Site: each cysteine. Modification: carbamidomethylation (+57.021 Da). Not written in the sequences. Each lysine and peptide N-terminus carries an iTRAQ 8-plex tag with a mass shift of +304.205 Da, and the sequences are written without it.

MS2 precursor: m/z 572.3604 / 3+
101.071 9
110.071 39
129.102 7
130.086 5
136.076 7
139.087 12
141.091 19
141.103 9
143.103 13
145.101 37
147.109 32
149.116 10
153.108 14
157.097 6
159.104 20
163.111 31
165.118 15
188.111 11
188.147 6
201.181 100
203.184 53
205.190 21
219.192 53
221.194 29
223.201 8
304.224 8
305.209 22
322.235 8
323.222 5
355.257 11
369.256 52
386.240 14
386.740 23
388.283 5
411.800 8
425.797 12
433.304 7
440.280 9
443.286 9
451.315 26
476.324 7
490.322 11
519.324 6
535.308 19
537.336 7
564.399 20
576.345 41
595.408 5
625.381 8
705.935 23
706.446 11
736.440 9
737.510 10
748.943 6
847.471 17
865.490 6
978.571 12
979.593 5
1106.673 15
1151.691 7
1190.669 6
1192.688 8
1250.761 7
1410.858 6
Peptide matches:
1) KLEGDLK (confidence 30%)
2) KLEGDIK (confidence 30%)
3) KIEGDLK (confidence 30%)
Observed mass: 1714.059 Da
Fragment ions (top candidate): intact tag = 305.209 | b1^2+ = 369.256 | b2^2+ = 425.797 | y1-H2O = 433.304 | y1 = 451.315 | b3^2+ = 490.322 | y2 = 564.399 | b5^2+ = 576.345 | y4 = 736.440 | b1 = 737.510 | y5-H2O = 847.471 | y5 = 865.490 | y6 = 978.571 | b5 = 1151.691

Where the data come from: This sample is of Capra hircus origin. Recorded for this sample: strain: Anhui white goat; material: ovary; itraq mix: prepubertal and pubertal ovaries. Protease used: trypsin. The peptides were measured on Q Exactive HF.